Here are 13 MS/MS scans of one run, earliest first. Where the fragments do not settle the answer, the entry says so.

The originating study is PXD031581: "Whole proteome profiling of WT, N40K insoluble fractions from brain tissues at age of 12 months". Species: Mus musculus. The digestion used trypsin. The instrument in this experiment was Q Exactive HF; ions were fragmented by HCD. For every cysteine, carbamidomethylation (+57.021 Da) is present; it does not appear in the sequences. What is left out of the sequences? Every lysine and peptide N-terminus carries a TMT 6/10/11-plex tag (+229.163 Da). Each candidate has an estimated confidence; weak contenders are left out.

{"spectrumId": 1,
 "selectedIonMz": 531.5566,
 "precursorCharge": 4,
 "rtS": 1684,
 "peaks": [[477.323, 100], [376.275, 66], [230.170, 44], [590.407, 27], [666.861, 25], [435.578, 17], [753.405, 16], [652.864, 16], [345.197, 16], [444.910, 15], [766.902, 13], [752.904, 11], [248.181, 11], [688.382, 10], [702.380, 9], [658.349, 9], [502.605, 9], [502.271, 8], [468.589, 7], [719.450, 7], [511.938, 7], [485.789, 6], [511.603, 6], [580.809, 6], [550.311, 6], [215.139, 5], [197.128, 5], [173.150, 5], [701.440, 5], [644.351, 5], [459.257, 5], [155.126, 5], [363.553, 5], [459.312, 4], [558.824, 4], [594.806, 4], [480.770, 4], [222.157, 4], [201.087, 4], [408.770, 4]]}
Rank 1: DKREESEAELTK picked at isotope +1 (prob. 0.99)
Backbone bonds with an ion: 7 of 11
Observed mass: 2122.197 Da (M+1 peak)
Assigned peaks: [(197.128, "int(LT-H2O)"), (201.087, "int(EA)"), (215.139, "int(LT)"), (230.170, "whole tag"), (345.197, "b1"), (376.275, "y1"), (444.910, "b7+++"), (459.312, "y2-H2O"), (468.589, "b8+++"), (477.323, "y2"), (485.789, "b4-NH3++"), (511.603, "b9+++"), (511.938, "b9+++ isotope"), (550.311, "b5-NH3++"), (558.824, "b5++"), (590.407, "y3"), (658.349, "b7-NH3++"), (666.861, "b7++"), (701.440, "y4-H2O"), (702.380, "b8++"), (719.450, "y4"), (766.902, "b9++")]

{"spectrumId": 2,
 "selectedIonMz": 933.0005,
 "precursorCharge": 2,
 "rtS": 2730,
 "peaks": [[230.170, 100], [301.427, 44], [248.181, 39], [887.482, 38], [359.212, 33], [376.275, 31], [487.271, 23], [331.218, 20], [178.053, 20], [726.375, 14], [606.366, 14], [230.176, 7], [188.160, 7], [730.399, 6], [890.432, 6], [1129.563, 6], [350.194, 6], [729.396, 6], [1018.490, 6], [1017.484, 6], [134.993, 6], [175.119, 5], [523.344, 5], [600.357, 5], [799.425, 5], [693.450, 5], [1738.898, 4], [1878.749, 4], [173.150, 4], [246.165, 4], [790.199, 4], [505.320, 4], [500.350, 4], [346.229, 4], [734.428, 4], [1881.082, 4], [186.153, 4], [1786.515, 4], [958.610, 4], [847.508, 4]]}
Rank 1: EQLECQLQTEK picked at isotope +1 (prob. 0.99)
Backbone bonds with an ion: 9 of 10
Observed mass: 1863.986 Da (M+1 peak)
Assigned peaks: [(230.170, "whole tag"), (331.218, "a1"), (359.212, "b1"), (376.275, "y1"), (487.271, "b2"), (505.320, "y2"), (600.357, "b3"), (606.366, "y3"), (729.396, "b4"), (730.399, "b4 isotope"), (734.428, "y4"), (847.508, "y5"), (1017.484, "b6"), (1018.490, "b6 isotope")]

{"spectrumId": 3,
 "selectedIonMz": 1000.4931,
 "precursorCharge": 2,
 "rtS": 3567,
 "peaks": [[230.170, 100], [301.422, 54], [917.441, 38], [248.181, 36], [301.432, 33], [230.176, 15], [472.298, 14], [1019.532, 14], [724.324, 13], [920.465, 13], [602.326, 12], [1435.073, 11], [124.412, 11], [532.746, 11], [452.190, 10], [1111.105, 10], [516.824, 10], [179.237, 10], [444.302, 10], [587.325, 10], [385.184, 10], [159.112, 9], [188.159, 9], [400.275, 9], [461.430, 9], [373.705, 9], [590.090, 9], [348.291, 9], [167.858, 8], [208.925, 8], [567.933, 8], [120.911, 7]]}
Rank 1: LEDTNDVSFM(+15.99)EGGALR picked at isotope +1 (prob. 0.75)
Observed mass: 1998.972 Da (M+1 peak)
Assigned peaks: [(230.170, "whole tag"), (444.302, "a2"), (472.298, "b2"), (587.325, "b3"), (602.326, "y6"), (917.441, "b6")]

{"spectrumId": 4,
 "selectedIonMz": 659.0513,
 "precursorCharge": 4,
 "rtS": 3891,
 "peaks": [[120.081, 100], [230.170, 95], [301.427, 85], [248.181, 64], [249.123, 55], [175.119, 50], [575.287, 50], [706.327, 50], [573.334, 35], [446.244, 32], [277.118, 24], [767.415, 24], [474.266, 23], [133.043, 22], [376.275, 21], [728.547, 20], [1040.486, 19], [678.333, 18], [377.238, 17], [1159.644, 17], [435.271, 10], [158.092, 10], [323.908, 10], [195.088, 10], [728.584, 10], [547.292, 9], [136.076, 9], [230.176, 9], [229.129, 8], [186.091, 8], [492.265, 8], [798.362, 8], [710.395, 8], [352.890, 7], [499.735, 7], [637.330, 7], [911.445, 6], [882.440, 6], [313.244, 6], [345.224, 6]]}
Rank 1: TDEMHTALMEACMDGHVEVAR picked at isotope +1 (prob. 0.99)
Backbone bonds with an ion: 10 of 20
Observed mass: 2632.176 Da (M+1 peak)
Assigned peaks: [(133.043, "imm(C(cam))"), (158.092, "y1-NH3"), (175.119, "y1"), (229.129, "y2-NH3"), (230.170, "whole tag"), (345.224, "y3"), (446.244, "b2"), (474.266, "y4"), (547.292, "a3"), (573.334, "y5"), (575.287, "b3"), (678.333, "a4"), (706.327, "b4"), (710.395, "y6"), (767.415, "y7"), (882.440, "y8")]

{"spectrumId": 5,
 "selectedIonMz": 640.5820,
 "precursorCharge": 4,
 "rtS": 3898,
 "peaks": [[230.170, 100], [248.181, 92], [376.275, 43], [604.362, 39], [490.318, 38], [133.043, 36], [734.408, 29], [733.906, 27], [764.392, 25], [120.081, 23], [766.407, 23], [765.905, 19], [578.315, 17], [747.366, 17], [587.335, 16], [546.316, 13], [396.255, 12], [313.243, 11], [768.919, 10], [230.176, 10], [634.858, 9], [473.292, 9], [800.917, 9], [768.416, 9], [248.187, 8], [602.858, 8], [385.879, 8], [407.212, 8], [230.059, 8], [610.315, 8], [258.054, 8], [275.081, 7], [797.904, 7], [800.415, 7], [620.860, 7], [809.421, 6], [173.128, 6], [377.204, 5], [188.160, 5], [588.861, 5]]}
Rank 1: M(+15.99)HESMKLFDSICNNK picked at isotope +2 (prob. 0.70)
Observed mass: 2558.299 Da (M+2 peak)
Assigned peaks: [(120.081, "imm(F)"), (133.043, "imm(C(cam))"), (230.170, "whole tag"), (376.275, "y1"), (377.204, "b1"), (473.292, "y2-NH3"), (490.318, "y2"), (587.335, "y3-NH3"), (604.362, "y3"), (747.366, "y4-NH3"), (764.392, "y4")]

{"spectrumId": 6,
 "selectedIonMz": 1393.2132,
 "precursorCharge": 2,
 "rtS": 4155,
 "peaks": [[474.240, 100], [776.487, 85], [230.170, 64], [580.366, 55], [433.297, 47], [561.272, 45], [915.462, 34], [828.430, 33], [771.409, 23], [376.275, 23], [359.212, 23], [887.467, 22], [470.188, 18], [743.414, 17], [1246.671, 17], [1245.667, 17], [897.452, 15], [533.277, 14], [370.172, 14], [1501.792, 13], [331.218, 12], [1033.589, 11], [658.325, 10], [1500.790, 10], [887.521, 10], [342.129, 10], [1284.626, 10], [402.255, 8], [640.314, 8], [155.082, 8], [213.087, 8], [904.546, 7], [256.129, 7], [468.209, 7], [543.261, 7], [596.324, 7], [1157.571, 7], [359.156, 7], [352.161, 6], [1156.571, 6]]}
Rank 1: EDSPLGSPGSQPGTPDEQPVFGK picked at isotope +1 (prob. 0.99)
Backbone bonds with an ion: 16 of 22
Observed mass: 2784.412 Da (M+1 peak)
Assigned peaks: [(155.082, "int(PG)"), (213.087, "int(PD)"), (230.170, "whole tag"), (256.129, "int(PGT)"), (331.218, "a1"), (342.129, "int(PDE)"), (359.212, "b1"), (370.172, "int(PGSQ)"), (376.275, "y1"), (433.297, "y2"), (468.209, "int(PGTPD)"), (470.188, "int(PDEQ)"), (474.240, "b2"), (533.277, "a3"), (543.261, "b3-H2O"), (561.272, "b3"), (580.366, "y3"), (640.314, "b4-H2O"), (658.325, "b4"), (743.414, "a5"), (771.409, "b5"), (776.487, "y5"), (828.430, "b6"), (887.467, "a7"), (887.521, "y6-NH3"), (897.452, "b7-H2O"), (904.546, "y6"), (915.462, "b7"), (1033.589, "y7"), (1156.571, "b10"), (1157.571, "b10 isotope"), (1245.667, "y9"), (1246.671, "y9 isotope"), (1284.626, "b11"), (1500.790, "y12"), (1501.792, "y12 isotope")]

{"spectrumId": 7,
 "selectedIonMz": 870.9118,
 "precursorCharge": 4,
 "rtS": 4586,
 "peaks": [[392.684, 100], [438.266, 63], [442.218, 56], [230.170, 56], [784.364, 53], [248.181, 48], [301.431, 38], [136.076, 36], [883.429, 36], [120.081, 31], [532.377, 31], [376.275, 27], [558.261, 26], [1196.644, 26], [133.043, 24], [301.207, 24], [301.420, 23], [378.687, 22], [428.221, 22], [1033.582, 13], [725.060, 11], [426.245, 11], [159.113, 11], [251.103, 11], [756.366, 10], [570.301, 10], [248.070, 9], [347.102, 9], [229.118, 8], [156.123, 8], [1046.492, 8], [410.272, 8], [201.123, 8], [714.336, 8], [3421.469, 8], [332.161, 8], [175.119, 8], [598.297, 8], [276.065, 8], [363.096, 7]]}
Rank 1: AHCGEVYSVEFSCDENAVYSIGEDRK picked at isotope +1 (prob. 0.75); else AHCGEVYSVEFSCDEN(+0.98)AVYSIGEDRK (prob. 0.15)
Deamidation and a 13C precursor both add about 1 Da.
Observed mass: 3479.618 Da (M+1 peak)
Assigned peaks, assuming the first: [(120.081, "imm(F)"), (133.043, "imm(C(cam))"), (136.076, "imm(Y)"), (201.123, "int(SI)"), (229.118, "int(EV)"), (230.170, "whole tag"), (248.070, "int(SC)"), (251.103, "int(YS)"), (276.065, "int(CD)"), (301.207, "b1"), (347.102, "int(CGE)"), (363.096, "int(SCD)"), (376.275, "y1"), (392.684, "b5++"), (410.272, "a2"), (438.266, "b2"), (442.218, "b6++"), (532.377, "y2"), (558.261, "b8-H2O++"), (570.301, "a3"), (598.297, "b3"), (756.366, "a5"), (784.364, "b5"), (883.429, "b6"), (1033.582, "y7"), (1046.492, "b7"), (1196.644, "y8")]

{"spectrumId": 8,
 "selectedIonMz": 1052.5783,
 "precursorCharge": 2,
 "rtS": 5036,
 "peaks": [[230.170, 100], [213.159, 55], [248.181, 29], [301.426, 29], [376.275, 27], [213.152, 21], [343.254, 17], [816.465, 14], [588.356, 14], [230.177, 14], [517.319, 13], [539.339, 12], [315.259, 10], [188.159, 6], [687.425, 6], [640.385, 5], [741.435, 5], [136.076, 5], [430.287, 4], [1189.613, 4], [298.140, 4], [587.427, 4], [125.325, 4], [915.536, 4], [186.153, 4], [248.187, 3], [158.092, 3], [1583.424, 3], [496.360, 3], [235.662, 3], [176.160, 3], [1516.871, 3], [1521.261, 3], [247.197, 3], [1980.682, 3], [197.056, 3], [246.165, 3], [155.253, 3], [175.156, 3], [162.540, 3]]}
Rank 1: LSSAVEVSSCITTYK picked at isotope +1 (prob. 0.99)
Backbone bonds with an ion: 11 of 14
Observed mass: 2103.142 Da (M+1 peak)
Assigned peaks: [(136.076, "imm(Y)"), (230.170, "whole tag"), (315.259, "a1"), (343.254, "b1"), (376.275, "y1"), (430.287, "b2"), (517.319, "b3"), (539.339, "y2"), (588.356, "b4"), (640.385, "y3"), (687.425, "b5"), (741.435, "y4"), (816.465, "b6"), (915.536, "b7")]

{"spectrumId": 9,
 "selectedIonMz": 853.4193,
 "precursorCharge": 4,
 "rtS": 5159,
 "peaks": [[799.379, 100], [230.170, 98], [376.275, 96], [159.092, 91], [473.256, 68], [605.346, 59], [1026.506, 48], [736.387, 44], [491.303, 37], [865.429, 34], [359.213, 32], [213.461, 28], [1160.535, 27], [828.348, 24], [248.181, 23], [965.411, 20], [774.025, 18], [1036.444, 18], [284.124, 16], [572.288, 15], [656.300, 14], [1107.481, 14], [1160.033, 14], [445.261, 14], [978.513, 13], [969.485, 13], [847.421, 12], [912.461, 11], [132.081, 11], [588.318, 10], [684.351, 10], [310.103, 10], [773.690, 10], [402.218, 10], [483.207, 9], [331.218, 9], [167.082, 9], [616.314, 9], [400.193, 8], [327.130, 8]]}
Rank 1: ENPNDLGGWAAHGDRESPADLLEMNDK picked at isotope +1 (prob. 0.99)
Backbone bonds with an ion: 14 of 26
Observed mass: 3409.648 Da (M+1 peak)
Assigned peaks: [(159.092, "imm(W)"), (230.170, "whole tag"), (284.124, "int(PAD)"), (327.130, "int(PND)"), (331.218, "a1"), (359.213, "b1"), (376.275, "y1"), (445.261, "a2"), (473.256, "b2"), (491.303, "y2"), (588.318, "y3-NH3"), (605.346, "y3"), (684.351, "b4"), (736.387, "y4"), (773.690, "b20+++"), (774.025, "b20+++ isotope"), (799.379, "b5"), (847.421, "y5-H2O"), (865.429, "y5"), (912.461, "b6"), (969.485, "b7"), (978.513, "y6"), (1026.506, "b8"), (1160.033, "b20++"), (1160.535, "b20++ isotope")]

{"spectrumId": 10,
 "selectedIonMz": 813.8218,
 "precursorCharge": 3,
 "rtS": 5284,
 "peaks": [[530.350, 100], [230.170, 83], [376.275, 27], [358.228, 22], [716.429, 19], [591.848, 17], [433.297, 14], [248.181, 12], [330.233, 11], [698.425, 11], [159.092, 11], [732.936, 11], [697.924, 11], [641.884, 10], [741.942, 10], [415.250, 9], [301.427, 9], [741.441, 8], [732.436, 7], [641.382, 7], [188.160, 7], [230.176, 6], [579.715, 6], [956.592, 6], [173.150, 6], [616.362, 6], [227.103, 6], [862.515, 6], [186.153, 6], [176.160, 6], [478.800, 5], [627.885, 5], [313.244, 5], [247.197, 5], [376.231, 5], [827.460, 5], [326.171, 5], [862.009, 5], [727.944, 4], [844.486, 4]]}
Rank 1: QGPSKPEVLSIQWPGK picked at isotope +1 (prob. 0.99)
Backbone bonds with an ion: 12 of 15
Observed mass: 2438.444 Da (M+1 peak)
Assigned peaks: [(159.092, "imm(W)"), (227.103, "int(PE)"), (230.170, "whole tag"), (326.171, "int(PEV)"), (330.233, "a1"), (358.228, "b1"), (376.275, "y1"), (415.250, "b2"), (433.297, "y2"), (478.800, "b5++"), (530.350, "y3"), (591.848, "b7++"), (641.382, "b8++"), (641.884, "b8++ isotope"), (697.924, "b9++"), (698.425, "b9++ isotope"), (716.429, "y4"), (732.436, "b10-H2O++"), (732.936, "b10-H2O++ isotope"), (741.441, "b10++"), (741.942, "b10++ isotope"), (827.460, "y5-NH3"), (844.486, "y5"), (862.009, "b12++"), (862.515, "b12++ isotope"), (956.592, "b5")]

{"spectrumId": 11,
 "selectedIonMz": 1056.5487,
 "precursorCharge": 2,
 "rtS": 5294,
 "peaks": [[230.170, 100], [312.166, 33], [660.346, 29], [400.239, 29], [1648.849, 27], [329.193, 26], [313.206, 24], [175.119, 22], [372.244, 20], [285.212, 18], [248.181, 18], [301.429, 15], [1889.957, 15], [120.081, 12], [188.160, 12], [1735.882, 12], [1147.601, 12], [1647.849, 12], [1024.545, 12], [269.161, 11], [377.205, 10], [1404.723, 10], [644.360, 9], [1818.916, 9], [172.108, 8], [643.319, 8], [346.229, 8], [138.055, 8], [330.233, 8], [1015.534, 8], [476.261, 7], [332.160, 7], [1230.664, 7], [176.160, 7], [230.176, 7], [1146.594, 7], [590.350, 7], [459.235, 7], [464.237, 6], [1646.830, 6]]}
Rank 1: M(+15.99)SPFSSTLNLQPSFPGR picked at isotope +1 (prob. 0.90)
Backbone bonds with an ion: 7 of 16
Observed mass: 2111.083 Da (M+1 peak)
Assigned peaks: [(120.081, "imm(F)"), (175.119, "y1"), (230.170, "whole tag"), (312.166, "y3-NH3"), (329.193, "y3"), (332.160, "int(SPF)"), (377.205, "b1"), (400.239, "b2-CH4SO"), (459.235, "y4-NH3"), (464.237, "b2"), (476.261, "y4"), (643.319, "y6-NH3"), (644.360, "b4-CH4SO"), (660.346, "y6"), (1015.534, "y9"), (1146.594, "b9-CH4SO"), (1147.601, "b9-CH4SO isotope"), (1647.849, "y15"), (1648.849, "y15 isotope")]

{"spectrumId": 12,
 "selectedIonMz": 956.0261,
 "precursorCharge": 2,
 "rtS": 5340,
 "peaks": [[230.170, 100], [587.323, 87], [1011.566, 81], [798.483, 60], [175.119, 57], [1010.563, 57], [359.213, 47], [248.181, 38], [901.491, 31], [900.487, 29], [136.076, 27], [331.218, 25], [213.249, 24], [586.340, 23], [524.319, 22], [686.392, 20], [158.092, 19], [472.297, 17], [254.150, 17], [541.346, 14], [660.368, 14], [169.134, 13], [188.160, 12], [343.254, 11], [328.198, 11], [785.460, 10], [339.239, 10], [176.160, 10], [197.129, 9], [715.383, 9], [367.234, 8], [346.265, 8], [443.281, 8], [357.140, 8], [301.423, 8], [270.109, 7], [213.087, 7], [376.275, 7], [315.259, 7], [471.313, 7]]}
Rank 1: ELDVVDPDGSIPVGLR picked at isotope +1 (prob. 0.99)
Backbone bonds with an ion: 9 of 15
Observed mass: 1910.038 Da (M+1 peak)
Assigned peaks: [(158.092, "y1-NH3"), (169.134, "int(PV-CO)"), (175.119, "y1"), (197.129, "int(PV)"), (213.087, "int(DP)"), (230.170, "whole tag"), (254.150, "int(PVG)"), (270.109, "int(PDG)"), (328.198, "y3-NH3"), (331.218, "a1"), (357.140, "int(PDGS)"), (359.213, "b1"), (367.234, "int(IPVG)"), (472.297, "b2"), (524.319, "y5-NH3"), (541.346, "y5"), (587.323, "b3"), (686.392, "b4"), (785.460, "b5"), (798.483, "y8"), (900.487, "b6"), (901.491, "b6 isotope"), (1010.563, "y10"), (1011.566, "y10 isotope")]

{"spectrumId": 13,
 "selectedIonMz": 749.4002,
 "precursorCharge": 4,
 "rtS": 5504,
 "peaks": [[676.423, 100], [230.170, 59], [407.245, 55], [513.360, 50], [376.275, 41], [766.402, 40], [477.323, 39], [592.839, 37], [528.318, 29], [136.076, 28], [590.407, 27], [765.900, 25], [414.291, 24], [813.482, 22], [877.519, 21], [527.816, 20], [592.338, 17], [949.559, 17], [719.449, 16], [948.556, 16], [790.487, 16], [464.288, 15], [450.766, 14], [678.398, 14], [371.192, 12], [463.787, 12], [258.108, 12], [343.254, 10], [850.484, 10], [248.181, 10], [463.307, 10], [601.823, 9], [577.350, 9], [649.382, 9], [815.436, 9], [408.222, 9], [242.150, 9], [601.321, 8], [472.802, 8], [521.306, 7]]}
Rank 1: REWNILCITDVVYNHTATNSK picked at isotope +2 (prob. 0.85); else REWNILCITDVVYN(+0.98)HTATNSK picked at isotope +1 (prob. 0.05)
Deamidation and a 13C precursor both add about 1 Da.
Backbone bonds with an ion: 9 of 20
Observed mass: 2993.572 Da (M+2 peak)
Assigned peaks, assuming the first: [(136.076, "imm(Y)"), (230.170, "whole tag"), (376.275, "y1"), (408.222, "b4++"), (463.307, "y2"), (521.306, "b6++"), (577.350, "y3"), (601.321, "b7++"), (601.823, "b7++ isotope"), (678.398, "y4"), (765.900, "b10++"), (766.402, "b10++ isotope"), (815.436, "b4"), (850.484, "y6")]